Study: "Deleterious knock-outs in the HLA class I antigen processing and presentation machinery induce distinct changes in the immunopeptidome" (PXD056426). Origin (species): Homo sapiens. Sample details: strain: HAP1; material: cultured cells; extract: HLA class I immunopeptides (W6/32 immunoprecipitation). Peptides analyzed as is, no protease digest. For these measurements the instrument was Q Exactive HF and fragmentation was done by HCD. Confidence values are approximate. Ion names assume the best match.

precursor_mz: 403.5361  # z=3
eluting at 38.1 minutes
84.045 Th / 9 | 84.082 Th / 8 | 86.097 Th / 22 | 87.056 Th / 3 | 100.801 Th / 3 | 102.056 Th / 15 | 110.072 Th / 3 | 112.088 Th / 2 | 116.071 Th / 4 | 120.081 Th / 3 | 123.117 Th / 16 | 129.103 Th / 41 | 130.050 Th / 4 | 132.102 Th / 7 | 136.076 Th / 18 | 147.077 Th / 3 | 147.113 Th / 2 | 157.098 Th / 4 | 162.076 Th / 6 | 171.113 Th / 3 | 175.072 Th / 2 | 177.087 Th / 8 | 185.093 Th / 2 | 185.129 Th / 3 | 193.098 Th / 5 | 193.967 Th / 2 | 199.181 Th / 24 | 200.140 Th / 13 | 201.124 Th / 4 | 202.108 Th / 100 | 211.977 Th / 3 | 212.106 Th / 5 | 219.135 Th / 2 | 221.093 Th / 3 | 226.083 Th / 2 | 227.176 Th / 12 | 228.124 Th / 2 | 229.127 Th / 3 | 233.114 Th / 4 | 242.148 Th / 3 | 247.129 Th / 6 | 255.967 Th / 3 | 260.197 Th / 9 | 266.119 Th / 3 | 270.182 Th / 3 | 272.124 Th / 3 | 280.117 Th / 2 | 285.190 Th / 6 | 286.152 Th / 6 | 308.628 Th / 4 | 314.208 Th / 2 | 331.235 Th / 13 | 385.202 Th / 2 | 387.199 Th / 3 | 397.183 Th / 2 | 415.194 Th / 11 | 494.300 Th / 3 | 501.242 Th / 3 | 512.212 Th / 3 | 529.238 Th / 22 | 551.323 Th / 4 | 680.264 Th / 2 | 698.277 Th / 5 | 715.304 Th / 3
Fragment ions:
* 132.102 = y1
* 260.197 = y2
* 331.235 = y3
* 494.300 = y4
* 551.323 = y5
* 286.152 = b2
* 415.194 = b3
* 529.238 = b4
* 715.304 = b6
* 314.208 = y3-NH3
* 397.183 = b3-H2O
* 512.212 = b4-NH3
* 698.277 = b6-NH3
* 387.199 = a3
* 501.242 = a4
* 84.045 = E-H2O immonium
* 84.082 = K-NH3 immonium
* 86.097 = L/I immonium
* 87.056 = N immonium
* 102.056 = E immonium
* 112.088 = R-NH3 immonium
* 136.076 = Y immonium
ID: REENEGYAKL [very high, 99%]
Modified residues: none | Calculated monoisotopic mass: 1207.5833 Da | Error: +2.6 ppm | Explained intensity: 35% | Backbone bonds with an ion: 8 of 9 | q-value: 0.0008 | Precursor neutral mass: 1207.586 Da